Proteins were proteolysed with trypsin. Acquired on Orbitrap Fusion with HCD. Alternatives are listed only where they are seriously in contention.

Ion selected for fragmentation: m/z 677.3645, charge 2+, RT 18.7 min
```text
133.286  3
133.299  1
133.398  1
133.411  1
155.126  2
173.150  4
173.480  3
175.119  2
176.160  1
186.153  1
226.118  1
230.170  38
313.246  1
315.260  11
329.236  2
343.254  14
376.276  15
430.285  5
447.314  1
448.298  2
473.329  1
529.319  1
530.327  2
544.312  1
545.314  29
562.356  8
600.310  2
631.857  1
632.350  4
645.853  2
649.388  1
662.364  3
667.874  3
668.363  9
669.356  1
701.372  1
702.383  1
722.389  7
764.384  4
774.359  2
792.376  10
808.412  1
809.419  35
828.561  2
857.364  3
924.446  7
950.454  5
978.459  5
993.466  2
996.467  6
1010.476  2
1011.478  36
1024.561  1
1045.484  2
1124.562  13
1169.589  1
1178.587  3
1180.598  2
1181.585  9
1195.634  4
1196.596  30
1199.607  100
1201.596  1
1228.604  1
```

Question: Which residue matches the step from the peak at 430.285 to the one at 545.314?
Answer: A difference of 115.029 is observed; it matches aspartate (D), residue mass 115.027.

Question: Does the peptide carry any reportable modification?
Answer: Yes, it has a TMT 6/10/11-plex tag on the N-terminus, carbamidomethylation on C5 and a TMT 6/10/11-plex tag on K7.

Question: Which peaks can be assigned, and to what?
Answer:
376.276: y1
562.356: y2
722.389: y3
809.419: y4
924.446: y5
1011.478: y6
343.254: b1
430.285: b2
545.314: b3
632.350: b4
792.376: b5
978.459: b6
993.466: y6-H2O
315.260: a1
764.384: a5
668.363: prec-H2O(2+)
230.170: cleaved tag

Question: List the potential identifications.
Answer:
#1 [TMT6plex]-ISDSC[Carbamidomethyl]WK[TMT6plex] (confidence 99%)

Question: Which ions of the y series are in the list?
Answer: y1, y2, y3, y4, y5 and y6.